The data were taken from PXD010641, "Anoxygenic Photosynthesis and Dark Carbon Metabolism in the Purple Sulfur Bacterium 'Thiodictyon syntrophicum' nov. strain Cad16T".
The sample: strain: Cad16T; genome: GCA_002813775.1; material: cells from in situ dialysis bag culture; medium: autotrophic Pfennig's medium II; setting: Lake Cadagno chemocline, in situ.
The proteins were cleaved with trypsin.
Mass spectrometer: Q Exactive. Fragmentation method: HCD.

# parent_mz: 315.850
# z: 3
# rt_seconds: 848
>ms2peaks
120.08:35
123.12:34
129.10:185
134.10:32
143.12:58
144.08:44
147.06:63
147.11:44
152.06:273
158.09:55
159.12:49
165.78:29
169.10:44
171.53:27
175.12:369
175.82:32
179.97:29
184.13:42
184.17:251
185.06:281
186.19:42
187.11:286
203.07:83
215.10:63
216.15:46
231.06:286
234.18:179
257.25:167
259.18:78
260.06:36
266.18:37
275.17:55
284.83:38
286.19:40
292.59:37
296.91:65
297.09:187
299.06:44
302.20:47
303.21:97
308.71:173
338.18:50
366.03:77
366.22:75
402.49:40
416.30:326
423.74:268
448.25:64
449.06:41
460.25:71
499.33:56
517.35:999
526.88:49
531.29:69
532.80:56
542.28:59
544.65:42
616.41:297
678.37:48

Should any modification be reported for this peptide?
No, nothing to report.

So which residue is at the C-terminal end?
Arginine, written R.

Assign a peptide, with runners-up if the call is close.
VDDVTLKR (99%)

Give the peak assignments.
175.12 is y1, 303.21 is y2, 416.30 is y3, 517.35 is y4, 259.18 is y4++, 616.41 is y5, 308.71 is y5++, 366.22 is y6++, 423.74 is y7++, 215.10 is b2, 158.09 is y1-NH3, 286.19 is y2-NH3, 499.33 is y4-H2O, 187.11 is a2, 203.07 is DD-CO internal, 231.06 is DD internal

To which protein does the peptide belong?
Phage tail protein (THSYN_15335, A0A2K8U9F4), residues 68 to 75.